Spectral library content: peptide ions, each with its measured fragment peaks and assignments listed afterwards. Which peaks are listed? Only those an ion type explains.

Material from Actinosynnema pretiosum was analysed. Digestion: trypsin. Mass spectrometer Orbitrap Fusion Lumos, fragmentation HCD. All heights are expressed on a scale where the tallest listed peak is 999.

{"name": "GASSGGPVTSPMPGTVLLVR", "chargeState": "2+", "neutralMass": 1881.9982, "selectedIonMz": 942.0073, "ms2": {"127.086": [47, "internal GP-CO"],"155.081": [84, "internal GP"],"169.133": [258, "internal PV-CO"],"175.119": [253, "y1"],"197.127": [96, "internal PV"],"198.087": [35, "b3-H2O"],"201.123": [39, "internal VT"],"212.102": [62, "internal GGP"],"238.117": [83, "internal PGT-H2O"],"254.149": [42, "internal GPV"],"256.128": [99, "internal PGT"],"274.186": [63, "y2"],"280.166": [113, "internal PVT-H2O"],"289.111": [35, "internal SSGG"],"298.176": [93, "internal PVT"],"311.168": [47, "internal GGPV"],"355.196": [147, "internal GPVT"],"399.162": [40, "b6-H2O"],"468.282": [161, "internal PGTVL"],"500.354": [80, "y4"],"581.362": [94, "internal PGTVLL"],"595.285": [32, "b8-H2O"],"599.423": [48, "y5"],"837.516": [96, "y8-NH3"],"854.545": [484, "y8"],"985.589": [105, "y9"],"1065.613": [47, "y10-NH3"],"1082.634": [999, "y10"],"1169.667": [529, "y11"],"1270.714": [548, "y12"],"1369.778": [56, "y13"],"1466.836": [127, "y14"],"1523.864": [46, "y15"],"1580.872": [48, "y16"]}}
Confidence: high, 99%